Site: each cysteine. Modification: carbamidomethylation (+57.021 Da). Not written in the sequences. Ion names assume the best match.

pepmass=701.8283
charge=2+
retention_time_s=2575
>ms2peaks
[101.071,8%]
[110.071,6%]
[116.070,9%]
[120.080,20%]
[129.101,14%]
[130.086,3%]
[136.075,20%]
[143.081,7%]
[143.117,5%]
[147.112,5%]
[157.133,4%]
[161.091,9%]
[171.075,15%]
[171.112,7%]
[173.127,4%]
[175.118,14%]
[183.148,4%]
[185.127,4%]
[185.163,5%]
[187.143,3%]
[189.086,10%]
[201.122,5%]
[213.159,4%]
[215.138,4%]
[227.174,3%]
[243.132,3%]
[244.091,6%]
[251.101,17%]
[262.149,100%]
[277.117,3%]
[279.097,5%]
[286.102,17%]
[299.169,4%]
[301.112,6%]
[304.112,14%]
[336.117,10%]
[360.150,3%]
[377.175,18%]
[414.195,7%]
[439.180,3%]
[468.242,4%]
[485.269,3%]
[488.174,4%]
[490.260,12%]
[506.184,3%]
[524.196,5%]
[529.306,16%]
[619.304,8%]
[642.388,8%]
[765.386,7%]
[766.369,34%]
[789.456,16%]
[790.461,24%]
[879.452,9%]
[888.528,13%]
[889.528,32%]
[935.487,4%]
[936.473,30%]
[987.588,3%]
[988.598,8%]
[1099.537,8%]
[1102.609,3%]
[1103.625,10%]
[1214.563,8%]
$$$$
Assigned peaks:
120.080: Imm-F
136.075: Imm-Y
143.117: internal GI-CO
161.091: a2
171.075: b2-H2O
171.112: internal GI
175.118: y1
189.086: b2
215.138: internal Q[+0.9840]I-CO
243.132: internal Q[+0.9840]I
251.101: internal DY-CO
262.149: y2
277.117: internal FQ[+0.9840]
279.097: internal DY
286.102: b3-H2O
304.112: b3
336.117: internal DYG
360.150: y3-NH3
377.175: y3
490.260: y4
506.184: b5-H2O
524.196: b5
619.304: y5
766.369: y6
879.452: y7
936.473: y8
1099.537: y9
1214.563: y10
Putative IDs:
- STDYGIFQ[+0.9840]IN[+0.9840]SR: very high
Mods: deamidation on Q8 and deamidation on N10 | Elemental formula: C61H91N15O23 | Monoisotopic mass: 1401.6412 Da | Bond coverage: 10 of 11 | Protein's organism: Homo sapiens | Observed mass: 1401.642 Da | Stretches of unproven order: S1-T2

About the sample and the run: Origin (species): Homo sapiens. Recorded for this sample: material: ancient dental calculus. Digestion: trypsin.